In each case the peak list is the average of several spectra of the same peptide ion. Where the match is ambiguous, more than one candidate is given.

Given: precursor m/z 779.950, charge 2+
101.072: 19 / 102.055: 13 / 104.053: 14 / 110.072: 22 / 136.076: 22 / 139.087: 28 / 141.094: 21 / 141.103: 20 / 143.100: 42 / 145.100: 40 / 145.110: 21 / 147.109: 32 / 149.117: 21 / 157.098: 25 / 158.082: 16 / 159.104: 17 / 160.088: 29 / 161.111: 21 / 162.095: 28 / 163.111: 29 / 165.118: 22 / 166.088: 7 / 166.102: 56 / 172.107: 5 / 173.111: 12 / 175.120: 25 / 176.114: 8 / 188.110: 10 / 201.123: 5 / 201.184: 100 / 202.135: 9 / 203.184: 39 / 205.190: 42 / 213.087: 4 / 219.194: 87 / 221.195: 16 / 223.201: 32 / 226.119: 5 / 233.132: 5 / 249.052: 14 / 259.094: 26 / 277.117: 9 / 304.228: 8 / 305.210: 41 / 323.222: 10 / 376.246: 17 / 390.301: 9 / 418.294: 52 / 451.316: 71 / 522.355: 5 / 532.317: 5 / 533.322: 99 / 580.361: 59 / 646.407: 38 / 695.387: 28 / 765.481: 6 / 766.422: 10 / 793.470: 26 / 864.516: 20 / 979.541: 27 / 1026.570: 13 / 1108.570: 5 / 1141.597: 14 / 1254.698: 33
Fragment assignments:
| m/z | ion |
|---|---|
| 451.32 | y1 |
| 580.36 | y2 |
| 695.39 | y3 |
| 766.42 | y4 |
| 1026.57 | y6 |
| 1141.60 | y7 |
| 418.29 | b1 |
| 533.32 | b2 |
| 646.41 | b3 |
| 793.47 | b4 |
| 864.52 | b5 |
| 979.54 | b6 |
| 1108.57 | b7 |
| 390.30 | a1 |
| 765.48 | a4 |
| 102.06 | imm. E |
| 305.21 | tag ion |
Assignment: [+304.2054]-LDLFAN[+0.9840]EK[+304.2054], 99%
Modified residues: an iTRAQ 8-plex tag on the N-terminus, deamidation on N6 and an iTRAQ 8-plex tag on K8
Theoretical neutral mass: 1557.8864 Da
Share of listed intensity explained: 33%
Protein: Fructose-1,6-bisphosphatase class 1 (fbp, P0A993)
Position in protein: 65-72
Organism: Escherichia coli
Order not fixed by the main ion series: none

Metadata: This sample is of Escherichia coli origin. Fragmented using HCD.